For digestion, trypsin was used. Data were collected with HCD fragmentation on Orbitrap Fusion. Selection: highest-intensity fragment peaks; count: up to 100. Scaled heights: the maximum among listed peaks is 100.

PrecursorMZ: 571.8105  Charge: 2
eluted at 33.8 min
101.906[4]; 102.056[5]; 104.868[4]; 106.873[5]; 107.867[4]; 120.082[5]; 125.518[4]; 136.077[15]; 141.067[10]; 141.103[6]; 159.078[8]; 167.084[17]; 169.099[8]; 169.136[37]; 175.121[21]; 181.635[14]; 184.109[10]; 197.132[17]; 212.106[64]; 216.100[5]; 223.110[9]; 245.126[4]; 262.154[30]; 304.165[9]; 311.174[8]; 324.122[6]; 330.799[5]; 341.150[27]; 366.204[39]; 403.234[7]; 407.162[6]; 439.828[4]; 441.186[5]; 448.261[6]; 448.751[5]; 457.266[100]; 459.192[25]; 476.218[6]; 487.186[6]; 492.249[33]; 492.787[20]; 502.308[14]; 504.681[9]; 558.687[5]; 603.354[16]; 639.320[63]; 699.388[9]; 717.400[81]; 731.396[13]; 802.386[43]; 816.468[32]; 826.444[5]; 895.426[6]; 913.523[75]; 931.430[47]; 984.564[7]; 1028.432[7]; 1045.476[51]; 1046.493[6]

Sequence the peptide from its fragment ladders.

Taking the precursor at m/z 571.8105 with its charge of 2+, we get a neutral mass of 1141.606 Da.

y series, C-terminal end first, starting from the mass of water plus a proton (19.018):
y1 175.121: +156.103 = R
y2 304.165: +129.044 = E
y3 403.234: +99.069 = V
y4 502.308: +99.074 = V
y5 603.354: +101.046 = T
y6 717.400: +114.046 = N
y7 816.468: +99.068 = V
y8 913.523: +97.055 = P
y9 984.564: +71.041 = A
From the end of the y ladder to the whole peptide (MH+): 158.05 = a gap that may be A + S, or G + T (this step gives no order)

So far the sequence reads [158.05 Da]APVNTVVER, with masses in place of the unread parts.

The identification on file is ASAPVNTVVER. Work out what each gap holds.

AS accounts for the 158.05 gap (calc. 158.069).
Whole peptide: calculated 1141.609 Da, measured 1141.606.

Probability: 99%
Marked peaks: 102.06 (Imm-E); 141.07 (b2-H2O+); 141.10 (internal AP-CO); 159.08 (b2+); 169.10 (internal AP); 169.14 (internal PV-CO); 175.12 (y1+); 197.13 (internal PV); 212.11 (b3-H2O+); 216.10 (internal NT); 304.17 (y2+); 311.17 (internal PVN); 403.23 (y3+); 448.26 (y8-H2O++); 448.75 (y8-NH3++); 457.27 (y8++); 492.79 (y9++); 502.31 (y4+); 603.35 (y5+); 699.39 (y6-H2O+); 717.40 (y6+); 816.47 (y7+); 913.52 (y8+); 984.56 (y9+)